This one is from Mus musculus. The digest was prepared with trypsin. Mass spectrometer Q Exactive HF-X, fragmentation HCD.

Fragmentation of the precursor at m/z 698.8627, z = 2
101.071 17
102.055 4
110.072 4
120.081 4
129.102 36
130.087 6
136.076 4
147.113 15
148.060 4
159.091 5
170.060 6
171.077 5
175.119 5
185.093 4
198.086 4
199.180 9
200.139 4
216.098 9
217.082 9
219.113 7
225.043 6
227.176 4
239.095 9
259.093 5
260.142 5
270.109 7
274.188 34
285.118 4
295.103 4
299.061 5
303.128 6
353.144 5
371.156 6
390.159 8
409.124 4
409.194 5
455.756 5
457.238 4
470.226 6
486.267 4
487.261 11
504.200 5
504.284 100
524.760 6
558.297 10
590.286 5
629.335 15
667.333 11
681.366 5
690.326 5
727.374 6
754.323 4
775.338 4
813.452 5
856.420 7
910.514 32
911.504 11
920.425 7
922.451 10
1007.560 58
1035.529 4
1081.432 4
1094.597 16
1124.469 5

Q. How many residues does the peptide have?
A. Peptide length = 15 residues.

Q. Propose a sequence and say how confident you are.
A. SSQSPPLAAAGPSAR
Probability: 99%

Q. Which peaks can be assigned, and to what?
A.
y1: 175.119
y5: 487.261
y6: 558.297
y7: 629.335
y9: 813.452
y10: 910.514
y10(2+): 455.756
y11: 1007.560
y11(2+): 504.284
y12: 1094.597
b3: 303.128
b4: 390.159
y5-17: 470.226
b3-18: 285.118
internal SP: 185.093
internal SQ-18: 198.086
internal SQ: 216.098
imm(Q): 101.071

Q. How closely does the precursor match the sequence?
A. theoretical_mz=698.8626; error=+0.1 ppm.

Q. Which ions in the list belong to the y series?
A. y1, y5, y6, y7, y9, y10, y11 and y12.

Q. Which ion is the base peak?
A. The signal at m/z 504.284 corresponds to y11(2+), namely the last 11 residues (PPLAAAGPSAR), charge 2+.